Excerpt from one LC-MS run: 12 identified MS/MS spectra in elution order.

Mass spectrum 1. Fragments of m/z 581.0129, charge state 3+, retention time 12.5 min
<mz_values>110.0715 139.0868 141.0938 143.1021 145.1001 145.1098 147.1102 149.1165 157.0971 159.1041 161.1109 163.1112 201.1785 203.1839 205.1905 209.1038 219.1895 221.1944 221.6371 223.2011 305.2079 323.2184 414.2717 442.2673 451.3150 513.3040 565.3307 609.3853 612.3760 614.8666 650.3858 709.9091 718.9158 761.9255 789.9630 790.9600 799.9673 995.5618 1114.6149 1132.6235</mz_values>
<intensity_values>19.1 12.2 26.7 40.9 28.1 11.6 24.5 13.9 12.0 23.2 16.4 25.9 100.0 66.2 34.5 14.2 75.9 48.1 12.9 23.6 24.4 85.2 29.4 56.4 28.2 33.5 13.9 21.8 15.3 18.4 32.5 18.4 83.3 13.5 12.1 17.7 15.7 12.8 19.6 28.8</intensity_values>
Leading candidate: (itraq8)-HAGSLINHRK(itraq8)
Reliability: 85%
Organism: Sus scrofa
Peak labels: 451.3150 -> y(1), 614.8666 -> y(8)²⁺, 650.3858 -> y(9)²⁺, 442.2673 -> b(1), 221.6371 -> b(1)²⁺, 513.3040 -> b(2), 414.2717 -> a(1), 110.0715 -> Imm-H, 305.2079 -> cleaved tag

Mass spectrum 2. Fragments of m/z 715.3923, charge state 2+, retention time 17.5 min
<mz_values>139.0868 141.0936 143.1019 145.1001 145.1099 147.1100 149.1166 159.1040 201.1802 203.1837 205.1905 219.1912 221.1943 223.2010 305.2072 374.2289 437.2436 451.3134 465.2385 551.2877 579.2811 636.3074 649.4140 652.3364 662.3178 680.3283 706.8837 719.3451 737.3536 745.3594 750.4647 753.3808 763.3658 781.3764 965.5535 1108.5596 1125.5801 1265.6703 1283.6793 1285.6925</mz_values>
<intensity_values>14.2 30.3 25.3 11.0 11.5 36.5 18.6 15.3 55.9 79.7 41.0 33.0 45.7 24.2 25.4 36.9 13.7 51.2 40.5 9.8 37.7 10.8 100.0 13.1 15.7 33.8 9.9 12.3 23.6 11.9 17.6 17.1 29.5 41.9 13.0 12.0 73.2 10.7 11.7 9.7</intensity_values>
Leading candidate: (itraq8)-C(cam)NTTPTK(itraq8)
Reliability: 99%
Peak labels: 451.3134 -> y(1), 649.4140 -> y(3), 750.4647 -> y(4), 965.5535 -> y(6), 465.2385 -> b(1), 579.2811 -> b(2), 680.3283 -> b(3), 781.3764 -> b(4), 662.3178 -> b(3)-H2O, 763.3658 -> b(4)-H2O, 437.2436 -> a(1), 551.2877 -> a(2), 652.3364 -> a(3), 753.3808 -> a(4), 706.8837 -> precursor-NH3²⁺

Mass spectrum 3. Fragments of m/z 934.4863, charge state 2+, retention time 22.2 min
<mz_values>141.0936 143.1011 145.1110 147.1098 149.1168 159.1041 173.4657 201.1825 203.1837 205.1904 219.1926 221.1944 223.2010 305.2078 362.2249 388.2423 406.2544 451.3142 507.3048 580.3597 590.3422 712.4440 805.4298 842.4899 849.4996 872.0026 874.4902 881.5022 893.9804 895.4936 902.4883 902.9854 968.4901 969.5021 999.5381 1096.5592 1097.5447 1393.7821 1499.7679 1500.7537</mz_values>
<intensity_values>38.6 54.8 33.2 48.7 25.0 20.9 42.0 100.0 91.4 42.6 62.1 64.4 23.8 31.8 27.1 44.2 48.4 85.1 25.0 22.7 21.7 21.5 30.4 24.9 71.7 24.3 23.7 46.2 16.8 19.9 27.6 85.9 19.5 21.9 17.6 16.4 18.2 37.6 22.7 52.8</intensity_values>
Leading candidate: (itraq8)-TTM(ox)SQYQQEK(itraq8)
Reliability: 90%
Peak labels: 451.3142 -> y(1), 580.3597 -> y(2), 999.5381 -> y(5), 406.2544 -> b(1), 507.3048 -> b(2), 590.3422 -> b(3)-CH4SO, 805.4298 -> b(5)-CH4SO, 968.4901 -> b(6)-CH4SO, 902.4883 -> precursor-CH4SO²⁺, 969.5021 -> b(6)-CH4SO 13C

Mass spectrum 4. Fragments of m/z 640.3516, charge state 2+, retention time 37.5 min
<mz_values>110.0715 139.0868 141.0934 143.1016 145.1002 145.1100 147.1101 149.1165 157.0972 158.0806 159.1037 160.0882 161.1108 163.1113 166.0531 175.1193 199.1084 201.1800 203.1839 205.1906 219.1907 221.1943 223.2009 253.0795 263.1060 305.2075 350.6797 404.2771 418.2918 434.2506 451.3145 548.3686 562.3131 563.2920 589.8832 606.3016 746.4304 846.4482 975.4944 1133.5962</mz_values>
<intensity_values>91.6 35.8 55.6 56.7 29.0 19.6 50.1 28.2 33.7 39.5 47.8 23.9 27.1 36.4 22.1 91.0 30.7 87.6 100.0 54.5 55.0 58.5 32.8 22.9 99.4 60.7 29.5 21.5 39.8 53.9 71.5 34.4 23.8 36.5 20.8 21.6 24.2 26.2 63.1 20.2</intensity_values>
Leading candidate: (itraq8)-EQLAMVER
Reliability: 90%
Peak labels: 175.1193 -> y(1), 846.4482 -> y(7), 434.2506 -> b(1), 562.3131 -> b(2), 746.4304 -> b(4)

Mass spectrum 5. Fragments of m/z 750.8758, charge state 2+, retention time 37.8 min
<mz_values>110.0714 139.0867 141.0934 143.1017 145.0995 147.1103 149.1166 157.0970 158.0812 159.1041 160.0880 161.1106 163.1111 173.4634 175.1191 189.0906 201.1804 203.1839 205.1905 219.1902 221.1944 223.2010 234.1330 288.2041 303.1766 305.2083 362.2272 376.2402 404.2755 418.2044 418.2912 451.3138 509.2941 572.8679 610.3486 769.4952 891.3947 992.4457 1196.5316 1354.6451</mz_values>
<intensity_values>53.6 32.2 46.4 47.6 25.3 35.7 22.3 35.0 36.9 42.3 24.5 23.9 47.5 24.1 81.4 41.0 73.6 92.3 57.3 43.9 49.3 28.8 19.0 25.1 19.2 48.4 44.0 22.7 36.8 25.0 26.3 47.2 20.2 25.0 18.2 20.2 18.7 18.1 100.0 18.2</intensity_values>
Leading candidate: (itraq8)-GFTVMNENER
Reliability: 90%
Peak labels: 175.1191 -> y(1), 418.2044 -> y(3), 891.3947 -> y(7), 992.4457 -> y(8), 362.2272 -> b(1), 509.2941 -> b(2), 610.3486 -> b(3)

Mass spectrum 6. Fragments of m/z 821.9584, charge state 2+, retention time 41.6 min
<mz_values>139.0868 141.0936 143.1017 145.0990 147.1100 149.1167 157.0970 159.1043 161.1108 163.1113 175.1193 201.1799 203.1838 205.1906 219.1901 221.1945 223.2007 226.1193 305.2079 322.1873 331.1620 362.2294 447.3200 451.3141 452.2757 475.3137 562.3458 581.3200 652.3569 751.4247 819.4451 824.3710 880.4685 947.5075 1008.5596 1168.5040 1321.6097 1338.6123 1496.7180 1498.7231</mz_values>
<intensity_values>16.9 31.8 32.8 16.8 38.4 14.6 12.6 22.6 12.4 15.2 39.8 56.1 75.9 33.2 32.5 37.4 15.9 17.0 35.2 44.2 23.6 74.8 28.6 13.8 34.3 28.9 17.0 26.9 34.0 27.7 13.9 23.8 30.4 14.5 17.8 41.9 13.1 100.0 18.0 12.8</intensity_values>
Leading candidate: (itraq8)-FEAVEK(itraq8)PQS
Reliability: 90%
Organism: Sus scrofa
Peak labels: 331.1620 -> y(3), 452.2757 -> b(1), 581.3200 -> b(2), 652.3569 -> b(3), 751.4247 -> b(4), 880.4685 -> b(5)
Probably mixed in: (itraq8)-GISQEQMNEFR/2 at m/z 821.91, with 175.1193 -> y(1), 322.1873 -> y(2), 475.3137 -> b(2), 562.3458 -> b(3), 819.4451 -> b(5), 824.3710 -> y(6), 947.5075 -> b(6), 1168.5040 -> y(9)

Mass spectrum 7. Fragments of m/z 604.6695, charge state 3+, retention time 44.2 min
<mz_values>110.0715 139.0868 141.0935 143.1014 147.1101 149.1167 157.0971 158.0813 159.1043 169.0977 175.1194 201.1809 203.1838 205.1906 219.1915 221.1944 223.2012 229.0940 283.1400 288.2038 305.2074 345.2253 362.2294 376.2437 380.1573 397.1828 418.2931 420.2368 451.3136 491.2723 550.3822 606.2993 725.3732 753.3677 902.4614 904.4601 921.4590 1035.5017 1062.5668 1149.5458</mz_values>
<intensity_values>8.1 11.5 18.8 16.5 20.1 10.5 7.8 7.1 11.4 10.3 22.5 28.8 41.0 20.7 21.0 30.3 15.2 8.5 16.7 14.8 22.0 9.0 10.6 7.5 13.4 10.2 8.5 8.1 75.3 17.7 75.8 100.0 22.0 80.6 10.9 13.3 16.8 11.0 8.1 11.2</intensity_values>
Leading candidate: (itraq8)-GEDFPANNIVK(itraq8)
Reliability: 99%
Peak labels: 451.3136 -> y(1), 550.3822 -> y(2), 362.2294 -> b(1), 491.2723 -> b(2), 606.2993 -> b(3), 753.3677 -> b(4), 921.4590 -> b(6), 1035.5017 -> b(7), 1149.5458 -> b(8), 725.3732 -> a(4), 169.0977 -> internal-PA, 283.1400 -> internal-PAN, 397.1828 -> internal-PANN

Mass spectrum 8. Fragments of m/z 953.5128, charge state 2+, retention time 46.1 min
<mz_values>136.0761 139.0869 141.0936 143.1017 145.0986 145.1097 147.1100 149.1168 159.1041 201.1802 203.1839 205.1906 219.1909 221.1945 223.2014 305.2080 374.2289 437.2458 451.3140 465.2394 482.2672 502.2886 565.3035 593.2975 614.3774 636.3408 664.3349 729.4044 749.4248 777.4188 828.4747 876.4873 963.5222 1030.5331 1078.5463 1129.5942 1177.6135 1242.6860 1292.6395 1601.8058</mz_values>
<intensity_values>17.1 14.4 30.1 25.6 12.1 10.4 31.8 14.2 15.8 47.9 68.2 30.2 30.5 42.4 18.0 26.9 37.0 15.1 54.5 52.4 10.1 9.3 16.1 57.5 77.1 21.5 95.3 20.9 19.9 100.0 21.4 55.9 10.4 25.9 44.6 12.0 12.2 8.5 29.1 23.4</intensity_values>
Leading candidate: (itraq8)-C(cam)QALVSDVDYK(itraq8)
Reliability: 99%
Peak labels: 451.3140 -> y(1), 614.3774 -> y(2), 729.4044 -> y(3), 828.4747 -> y(4), 1030.5331 -> y(6), 1129.5942 -> y(7), 565.3035 -> y(7)²⁺, 1242.6860 -> y(8), 465.2394 -> b(1), 593.2975 -> b(2), 664.3349 -> b(3), 777.4188 -> b(4), 876.4873 -> b(5), 963.5222 -> b(6), 1078.5463 -> b(7), 1177.6135 -> b(8), 1292.6395 -> b(9), 437.2458 -> a(1), 636.3408 -> a(3), 749.4248 -> a(4), 136.0761 -> Imm-Y

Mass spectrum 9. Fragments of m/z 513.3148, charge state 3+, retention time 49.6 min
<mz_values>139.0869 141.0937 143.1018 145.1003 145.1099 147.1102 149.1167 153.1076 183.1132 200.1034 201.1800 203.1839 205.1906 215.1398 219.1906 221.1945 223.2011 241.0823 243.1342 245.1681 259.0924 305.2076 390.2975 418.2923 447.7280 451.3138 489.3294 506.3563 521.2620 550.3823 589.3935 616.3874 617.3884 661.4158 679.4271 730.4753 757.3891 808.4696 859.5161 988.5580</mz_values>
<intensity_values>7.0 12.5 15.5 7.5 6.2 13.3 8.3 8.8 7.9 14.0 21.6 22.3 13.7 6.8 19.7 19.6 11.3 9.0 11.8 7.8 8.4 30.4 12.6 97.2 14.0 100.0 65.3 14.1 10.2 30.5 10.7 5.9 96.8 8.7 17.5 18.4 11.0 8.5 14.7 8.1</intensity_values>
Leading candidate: (itraq8)-IAQLEEVK(itraq8)
Reliability: 99%
Peak labels: 451.3138 -> y(1), 550.3823 -> y(2), 679.4271 -> y(3), 808.4696 -> y(4), 418.2923 -> b(1), 489.3294 -> b(2), 617.3884 -> b(3), 730.4753 -> b(4), 859.5161 -> b(5), 988.5580 -> b(6), 661.4158 -> y(3)-H2O, 390.2975 -> a(1), 589.3935 -> a(3), 200.1034 -> internal-AQ, 215.1398 -> internal-LE-CO, 241.0823 -> internal-EE-H2O, 243.1342 -> internal-LE, 259.0924 -> internal-EE

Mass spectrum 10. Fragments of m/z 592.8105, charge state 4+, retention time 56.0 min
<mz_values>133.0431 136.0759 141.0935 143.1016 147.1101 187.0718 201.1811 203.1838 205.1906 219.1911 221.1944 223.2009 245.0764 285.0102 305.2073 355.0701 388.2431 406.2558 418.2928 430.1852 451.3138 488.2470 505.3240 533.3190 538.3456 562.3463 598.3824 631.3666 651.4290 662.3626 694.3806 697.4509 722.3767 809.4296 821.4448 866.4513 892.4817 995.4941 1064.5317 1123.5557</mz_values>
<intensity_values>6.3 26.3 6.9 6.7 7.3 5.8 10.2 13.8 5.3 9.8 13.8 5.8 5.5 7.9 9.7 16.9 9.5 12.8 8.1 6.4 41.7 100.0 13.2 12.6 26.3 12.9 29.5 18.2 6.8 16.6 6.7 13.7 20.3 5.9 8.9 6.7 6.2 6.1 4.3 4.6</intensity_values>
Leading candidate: (itraq8)-TVGC(cam)VAGDEESYVVFK(itraq8)
Reliability: 99%
Organism: Sus scrofa
Peak labels: 451.3138 -> y(1), 598.3824 -> y(2), 697.4509 -> y(3), 406.2558 -> b(1), 505.3240 -> b(2), 562.3463 -> b(3), 722.3767 -> b(4), 821.4448 -> b(5), 892.4817 -> b(6), 1064.5317 -> b(8), 694.3806 -> a(4), 133.0431 -> Imm-C(cam), 136.0759 -> Imm-Y

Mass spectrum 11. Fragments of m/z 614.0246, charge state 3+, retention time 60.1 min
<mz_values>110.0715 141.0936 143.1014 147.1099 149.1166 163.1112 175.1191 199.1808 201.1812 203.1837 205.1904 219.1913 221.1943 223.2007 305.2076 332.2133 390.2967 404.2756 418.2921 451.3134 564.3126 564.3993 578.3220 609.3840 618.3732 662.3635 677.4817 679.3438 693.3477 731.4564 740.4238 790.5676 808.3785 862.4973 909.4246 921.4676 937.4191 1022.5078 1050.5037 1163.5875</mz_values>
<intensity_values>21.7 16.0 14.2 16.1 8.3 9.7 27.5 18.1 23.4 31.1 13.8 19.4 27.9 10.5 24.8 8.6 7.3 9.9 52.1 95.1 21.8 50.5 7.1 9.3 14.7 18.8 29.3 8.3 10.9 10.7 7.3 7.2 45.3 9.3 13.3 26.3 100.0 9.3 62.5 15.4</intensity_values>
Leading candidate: (itraq8)-IC(cam)DDELILIK(itraq8)
Reliability: 99%
Peak labels: 451.3134 -> y(1), 564.3993 -> y(2), 677.4817 -> y(3), 790.5676 -> y(4), 418.2921 -> b(1), 578.3220 -> b(2), 693.3477 -> b(3), 808.3785 -> b(4), 937.4191 -> b(5), 1050.5037 -> b(6), 1163.5875 -> b(7), 390.2967 -> a(1), 909.4246 -> a(5), 1022.5078 -> a(6)
Probably mixed in: (itraq8)-VVDLMVHMASK(itraq8)/3 at m/z 613.35, with 609.3840 -> y(3), 618.3732 -> b(3), 731.4564 -> b(4), 740.4238 -> y(4), 862.4973 -> b(5)

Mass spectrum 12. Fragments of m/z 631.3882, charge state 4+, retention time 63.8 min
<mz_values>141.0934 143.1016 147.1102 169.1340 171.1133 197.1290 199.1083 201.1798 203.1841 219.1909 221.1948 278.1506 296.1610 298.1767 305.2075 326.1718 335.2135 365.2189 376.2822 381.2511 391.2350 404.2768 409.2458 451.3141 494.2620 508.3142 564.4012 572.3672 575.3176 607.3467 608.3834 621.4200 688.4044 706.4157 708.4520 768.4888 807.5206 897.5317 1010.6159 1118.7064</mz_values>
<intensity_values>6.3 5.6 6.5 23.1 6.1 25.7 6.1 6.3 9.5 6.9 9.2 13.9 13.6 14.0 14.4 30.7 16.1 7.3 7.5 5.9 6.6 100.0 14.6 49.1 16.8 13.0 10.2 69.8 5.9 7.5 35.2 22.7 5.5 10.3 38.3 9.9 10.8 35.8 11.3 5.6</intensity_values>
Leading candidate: (itraq8)-VPAPVEIPVTPPTLVSGLK(itraq8)
Reliability: 99%
Peak labels: 451.3141 -> y(1), 564.4012 -> y(2), 621.4200 -> y(3), 708.4520 -> y(4), 807.5206 -> y(5), 1118.7064 -> y(8), 608.3834 -> y(9)²⁺, 404.2768 -> b(1), 572.3672 -> b(3), 768.4888 -> b(5), 897.5317 -> b(6), 1010.6159 -> b(7), 376.2822 -> a(1), 169.1340 -> internal-PV-CO, 171.1133 -> internal-GL, 197.1290 -> internal-PV, 199.1083 -> internal-TP, 278.1506 -> internal-TPP-H2O, 296.1610 -> internal-TPP, 298.1767 -> internal-PVT, 326.1718 -> internal-PVE, 365.2189 -> internal-PAPV, 409.2458 -> internal-PPTL, 494.2620 -> internal-PAPVE, 508.3142 -> internal-PPTLV, 607.3467 -> internal-PAPVEI

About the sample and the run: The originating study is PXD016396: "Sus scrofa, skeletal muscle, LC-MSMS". The biological source of the sample is Sus scrofa domesticus. Weaned piglets were fed a control diet (1.31% lysine), a lysine-deficient diet (0.83%), or a lysine-deficient diet followed by rescue with the control level, to test whether satellite cells and the mTORC1 pathway mediate lysine-driven muscle growth. Longissimus dorsi muscle from day 28 was analysed by 8-plex iTRAQ proteomics, with the three diet groups multiplexed in each run. Recorded for this sample: run type: fraction series; strain: Duroc x Landrace x Large White crossbred; material: longissimus dorsi skeletal muscle; multiplexed diets: control (1.31% lysine), lysine deficiency (0.83% lysine), lysine rescue, pooled reference; fraction: 10. Enzymatic digestion was performed using trypsin. Spectra were recorded on Orbitrap Fusion using HCD fragmentation.